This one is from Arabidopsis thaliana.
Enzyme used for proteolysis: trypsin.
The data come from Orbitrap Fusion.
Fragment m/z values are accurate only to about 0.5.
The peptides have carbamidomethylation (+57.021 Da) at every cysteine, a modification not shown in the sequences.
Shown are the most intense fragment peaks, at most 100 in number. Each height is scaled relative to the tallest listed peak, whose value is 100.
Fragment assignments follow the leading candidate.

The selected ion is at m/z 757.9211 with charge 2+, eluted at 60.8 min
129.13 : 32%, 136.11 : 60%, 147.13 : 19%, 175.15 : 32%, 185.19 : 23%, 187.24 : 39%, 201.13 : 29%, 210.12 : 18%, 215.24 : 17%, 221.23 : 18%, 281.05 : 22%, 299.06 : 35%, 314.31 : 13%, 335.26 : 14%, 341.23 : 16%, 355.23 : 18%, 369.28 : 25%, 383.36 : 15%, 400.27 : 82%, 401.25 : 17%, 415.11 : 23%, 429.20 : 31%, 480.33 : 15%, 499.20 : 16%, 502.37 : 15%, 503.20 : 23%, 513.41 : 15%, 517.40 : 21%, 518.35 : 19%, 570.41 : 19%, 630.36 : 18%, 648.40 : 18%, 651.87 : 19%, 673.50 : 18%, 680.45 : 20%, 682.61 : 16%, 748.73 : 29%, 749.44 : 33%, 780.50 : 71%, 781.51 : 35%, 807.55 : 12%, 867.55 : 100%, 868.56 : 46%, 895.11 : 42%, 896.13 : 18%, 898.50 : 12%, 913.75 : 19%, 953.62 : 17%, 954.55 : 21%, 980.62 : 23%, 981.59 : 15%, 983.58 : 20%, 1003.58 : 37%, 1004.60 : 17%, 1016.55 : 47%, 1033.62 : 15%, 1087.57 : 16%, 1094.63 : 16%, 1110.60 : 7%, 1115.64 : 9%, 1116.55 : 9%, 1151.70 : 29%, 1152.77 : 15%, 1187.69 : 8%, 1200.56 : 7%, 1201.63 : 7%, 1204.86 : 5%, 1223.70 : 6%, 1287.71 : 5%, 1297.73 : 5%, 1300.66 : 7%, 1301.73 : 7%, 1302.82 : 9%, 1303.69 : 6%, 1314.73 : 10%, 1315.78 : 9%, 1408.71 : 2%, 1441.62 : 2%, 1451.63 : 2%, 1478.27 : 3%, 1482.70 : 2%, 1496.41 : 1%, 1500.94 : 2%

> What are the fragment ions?
y1 +R 175.15
y3 +PQ 400.27
y4 +I 513.41
y5 +G 570.41
y7 +PL 780.50
y8 +S 867.55
y9 +I 980.62
y10 +N 1094.63
y11 +G 1151.70
y12 +Y 1314.73
b2 +VT 201.13
b6 648.40
b11 1115.64
y12-NH3 1297.73
b5-H2O 517.40
b6-H2O 630.36
imm(Y) 136.11
y3 M+1 401.25
y7 M+1 781.51
y8 M+1 868.56
y9 M+1 981.59
y11 M+1 1152.77
y12 M+1 1315.78

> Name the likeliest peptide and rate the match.
* VTYGNISPLGIPQR [99%]

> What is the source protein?
Putative pectinesterase (SKS9, Q8VYB3), residues 36 to 49; it is shared, with other genes numbering 2.

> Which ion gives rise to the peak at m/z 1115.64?
Ion b11 is the peak at m/z 1115.64: the first 11 residues (VTYGNISPLGI), charge 1+.